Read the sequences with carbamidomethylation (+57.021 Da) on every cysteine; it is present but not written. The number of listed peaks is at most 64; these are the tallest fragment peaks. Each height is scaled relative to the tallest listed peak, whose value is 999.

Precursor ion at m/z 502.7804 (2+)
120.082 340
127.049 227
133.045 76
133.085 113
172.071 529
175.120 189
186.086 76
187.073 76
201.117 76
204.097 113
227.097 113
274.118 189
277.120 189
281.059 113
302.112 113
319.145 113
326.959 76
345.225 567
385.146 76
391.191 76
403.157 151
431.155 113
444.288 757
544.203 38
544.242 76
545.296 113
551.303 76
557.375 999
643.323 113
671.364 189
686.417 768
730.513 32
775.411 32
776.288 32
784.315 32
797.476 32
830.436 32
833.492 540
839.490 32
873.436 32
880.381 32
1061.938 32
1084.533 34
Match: GNFELVGLR (99%)
Molecular formula: C45H73N13O13; Error: +1.2 ppm; Bonds covered: 6 of 8; Protein match: Provicilin-like (LOC101510367, A0A1S2XYZ0); Organism: Cicer arietinum; Measured neutral mass: 1003.546 Da
Assignments:
m/z 120.082: imm(F)
m/z 172.071: b2
m/z 175.120: y1
m/z 302.112: b3-NH3
m/z 319.145: b3
m/z 345.225: y3
m/z 431.155: b4-NH3
m/z 444.288: y4
m/z 544.242: b5-NH3
m/z 557.375: y5
m/z 686.417: y6
m/z 830.436: b8
m/z 833.492: y7

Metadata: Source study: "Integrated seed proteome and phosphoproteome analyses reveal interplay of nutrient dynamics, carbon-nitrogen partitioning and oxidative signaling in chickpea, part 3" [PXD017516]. This sample is of Cicer arietinum origin. Phenol extraction with methanolic ammonium acetate precipitation, TFE-based in-solution trypsin digestion, TiO2 phosphopeptide enrichment; LC-MS/MS on TripleTOF 6600. Conditions of this sample: material: seed; extract: TiO2 phosphopeptide enrichment. The digest was prepared with trypsin. Spectra from TripleTOF 6600.